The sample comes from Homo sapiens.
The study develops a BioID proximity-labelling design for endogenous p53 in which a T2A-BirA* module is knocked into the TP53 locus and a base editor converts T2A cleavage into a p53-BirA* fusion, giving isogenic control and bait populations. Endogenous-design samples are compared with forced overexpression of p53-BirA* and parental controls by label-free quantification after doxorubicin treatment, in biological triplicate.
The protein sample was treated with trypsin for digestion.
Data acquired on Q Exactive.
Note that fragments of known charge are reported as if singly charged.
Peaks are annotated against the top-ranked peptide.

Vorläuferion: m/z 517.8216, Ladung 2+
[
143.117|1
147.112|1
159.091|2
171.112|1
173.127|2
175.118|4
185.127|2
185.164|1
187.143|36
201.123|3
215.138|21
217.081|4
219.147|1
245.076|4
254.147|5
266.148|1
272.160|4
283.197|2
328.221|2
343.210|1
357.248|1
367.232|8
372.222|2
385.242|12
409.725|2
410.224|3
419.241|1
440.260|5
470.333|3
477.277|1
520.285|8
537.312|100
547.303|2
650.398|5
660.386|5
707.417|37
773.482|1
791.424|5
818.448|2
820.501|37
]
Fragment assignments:
820.501 → y7
707.417 → y6
187.143 → a2
215.138 → b2
175.118 → y1
328.221 → b3
171.112 → GI internal
143.117 → GI-CO internal
Leading candidate: TLIKAYGIR, 75%; something else, 25%
Measured neutral mass: 1033.629 Da